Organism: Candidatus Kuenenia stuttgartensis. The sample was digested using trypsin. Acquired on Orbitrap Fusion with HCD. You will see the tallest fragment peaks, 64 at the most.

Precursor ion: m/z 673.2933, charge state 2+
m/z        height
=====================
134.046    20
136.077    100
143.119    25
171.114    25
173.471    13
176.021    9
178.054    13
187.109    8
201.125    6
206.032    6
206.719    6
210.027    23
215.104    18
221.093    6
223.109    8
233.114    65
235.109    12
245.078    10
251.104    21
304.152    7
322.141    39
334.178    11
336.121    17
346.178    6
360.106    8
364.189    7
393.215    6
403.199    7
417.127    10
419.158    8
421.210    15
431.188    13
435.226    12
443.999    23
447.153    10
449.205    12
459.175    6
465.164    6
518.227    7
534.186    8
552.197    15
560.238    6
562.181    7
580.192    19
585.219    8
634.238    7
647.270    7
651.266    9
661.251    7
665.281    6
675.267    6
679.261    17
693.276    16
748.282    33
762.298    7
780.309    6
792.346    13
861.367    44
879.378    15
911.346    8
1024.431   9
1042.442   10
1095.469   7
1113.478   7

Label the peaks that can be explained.
134.046: y1 | 136.077: Imm-Y | 187.109: a2 | 215.104: b2 | 233.114: y2 | 304.152: y3 | 322.141: int. SYA | 334.178: int. GYL | 336.121: int. DGY | 346.178: int. YLS-H2O | 360.106: int. DED | 364.189: int. YLS | 417.127: int. DEDG | 421.210: int. GYLS | 435.226: int. LSYA | 449.205: y4-H2O | 459.175: b4 | 465.164: int. EDGY | 651.266: a6 | 661.251: b6-H2O | 679.261: b6 | 792.346: b7 | 861.367: b8-H2O | 879.378: b8 | 1024.431: b9-H2O | 1042.442: b9 | 1095.469: b10-H2O | 1113.478: b10

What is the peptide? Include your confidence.
VDEDGYLSYAVD
Estimated confidence: firm

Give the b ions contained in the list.
b2, b4, b6, b7, b8, b9 and b10.